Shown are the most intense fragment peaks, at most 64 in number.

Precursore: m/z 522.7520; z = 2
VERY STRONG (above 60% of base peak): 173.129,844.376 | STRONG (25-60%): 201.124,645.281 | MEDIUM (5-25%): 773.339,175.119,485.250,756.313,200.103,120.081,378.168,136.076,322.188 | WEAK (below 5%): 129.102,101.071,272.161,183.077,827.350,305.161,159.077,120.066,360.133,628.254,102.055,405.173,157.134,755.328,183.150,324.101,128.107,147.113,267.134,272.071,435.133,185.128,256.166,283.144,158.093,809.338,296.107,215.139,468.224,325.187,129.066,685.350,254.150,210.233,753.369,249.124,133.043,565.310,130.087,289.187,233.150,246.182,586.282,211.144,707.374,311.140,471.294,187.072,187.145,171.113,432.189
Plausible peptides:
1. SLAQC[Carbamidomethyl]YFR - 99%
Modified residues: carbamidomethylation on C5; Intensity explained: 84%; Cleavages seen: 6 of 7; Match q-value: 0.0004; From protein: Deleted in malignant brain tumors 1 protein-like (LOC116292171, A0A6P8HHI3); Location: 209-216; Neutral mass: 1043.489 Da; Residues whose order the peaks leave open: S1-L2
What each peak is:
* 101.071 = imm Q
* 120.081 = imm F
* 133.043 = imm C(cam)
* 136.076 = imm Y
* 157.134 = internal LA-CO
* 158.093 = y1-NH3
* 173.129 = a2
* 175.119 = y1
* 185.128 = internal LA
* 200.103 = internal AQ
* 201.124 = b2
* 254.150 = b3-H2O
* 272.161 = b3
* 283.144 = internal YF-CO
* 296.107 = internal C[Carbamidomethyl]Y-CO
* 305.161 = y2-NH3
* 311.140 = internal YF
* 322.188 = y2
* 324.101 = internal C[Carbamidomethyl]Y
* 360.133 = internal AQC[Carbamidomethyl]
* 468.224 = y3-NH3
* 485.250 = y3
* 628.254 = y4-NH3
* 645.281 = y4
* 756.313 = y5-NH3
* 773.339 = y5
* 827.350 = y6-NH3
* 844.376 = y6

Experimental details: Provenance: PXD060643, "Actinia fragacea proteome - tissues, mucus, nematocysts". Origin (species): Actinia fragacea. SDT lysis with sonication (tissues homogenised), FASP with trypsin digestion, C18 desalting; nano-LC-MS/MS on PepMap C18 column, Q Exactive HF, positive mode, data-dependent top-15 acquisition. Sample conditions: extract: SDT buffer protein extract, trypsin digest. The sample was digested using trypsin. Mass spectrometer: Q Exactive HF. Fragmentation method: HCD.